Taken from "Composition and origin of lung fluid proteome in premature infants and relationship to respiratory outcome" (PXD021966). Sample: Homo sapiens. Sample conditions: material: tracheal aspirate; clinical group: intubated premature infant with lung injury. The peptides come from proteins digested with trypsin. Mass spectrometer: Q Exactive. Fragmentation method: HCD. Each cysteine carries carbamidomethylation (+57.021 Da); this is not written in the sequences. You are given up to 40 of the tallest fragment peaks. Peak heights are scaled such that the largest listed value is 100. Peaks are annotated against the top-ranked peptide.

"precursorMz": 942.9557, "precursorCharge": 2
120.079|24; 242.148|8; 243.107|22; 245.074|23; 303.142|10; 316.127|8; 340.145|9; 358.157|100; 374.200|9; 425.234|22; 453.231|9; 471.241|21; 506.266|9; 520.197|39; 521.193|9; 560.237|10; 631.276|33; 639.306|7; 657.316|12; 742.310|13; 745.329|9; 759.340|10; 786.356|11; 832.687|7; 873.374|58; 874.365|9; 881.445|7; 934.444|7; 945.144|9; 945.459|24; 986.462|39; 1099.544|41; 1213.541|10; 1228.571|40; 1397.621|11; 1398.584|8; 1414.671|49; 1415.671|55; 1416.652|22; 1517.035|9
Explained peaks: 120.079: immonium F, 243.107: internal-NQ, 245.074: b2, 303.142: y2, 316.127: internal-WE, 340.145: b3-H2O, 358.157: b3, 453.231: b4-H2O, 471.241: b4, 560.237: y4, 631.276: y5, 639.306: b5-H2O, 657.316: b5, 742.310: y6-NH3, 759.340: y6, 786.356: b6, 873.374: y7, 934.444: p-NH3++, 986.462: y8, 1099.544: y9, 1228.571: y10, 1397.621: y11-NH3, 1414.671: y11, 1415.671: y11 iso1
Ranked matches:
#1 EDLIWELLNQAQEHF: 99%
Formula: C86H125N21O27
Precursor mass error: -4.5 ppm
Intensity explained: 75%
Protein's organism: Homo sapiens
Measured neutral mass: 1883.897 Da
Specificity: one end was not made by the enzyme
Order not shown by the fragments: E1-D2, Q12-E13, H14-F15